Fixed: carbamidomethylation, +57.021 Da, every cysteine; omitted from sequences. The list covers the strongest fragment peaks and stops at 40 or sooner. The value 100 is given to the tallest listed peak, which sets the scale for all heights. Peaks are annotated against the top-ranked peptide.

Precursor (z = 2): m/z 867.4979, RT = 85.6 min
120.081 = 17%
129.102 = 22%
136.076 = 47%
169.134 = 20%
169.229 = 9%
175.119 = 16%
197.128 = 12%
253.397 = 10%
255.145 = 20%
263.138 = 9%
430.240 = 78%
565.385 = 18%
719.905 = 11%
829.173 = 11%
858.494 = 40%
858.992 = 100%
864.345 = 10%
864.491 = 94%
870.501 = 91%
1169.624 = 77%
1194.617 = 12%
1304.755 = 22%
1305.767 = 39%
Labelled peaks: {"169.13": "a2", "175.12": "y1", "197.13": "b2", "255.15": "y2-17", "430.24": "y4", "565.39": "b5", "719.91": "y13^2+", "858.49": "precursor-18^2+", "858.99": "precursor-17^2+", "864.49": "b8", "870.50": "y8", "1169.62": "y11", "1304.76": "b12"}
Plausible peptides:
1. VPVLRPSDLVVEASPR [90%]
Formula: C77H132N22O23 | Theoretical neutral mass: 1732.9836 Da | Precursor error: -1.3 ppm | Explained intensity: 76% | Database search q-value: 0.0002 | Organism: Nematostella vectensis | Observed mass: 1732.981 Da | Residues whose order the peaks leave open: V1-P2, L4-R5, P6-D8, L9-E12, A13-P15

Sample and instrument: Sample species: Nematostella vectensis. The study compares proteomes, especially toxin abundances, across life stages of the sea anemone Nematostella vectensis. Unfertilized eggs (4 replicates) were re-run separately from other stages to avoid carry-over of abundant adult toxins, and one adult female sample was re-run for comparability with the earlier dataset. Enzymatic digestion was performed using trypsin. These are HCD spectra acquired on Q Exactive.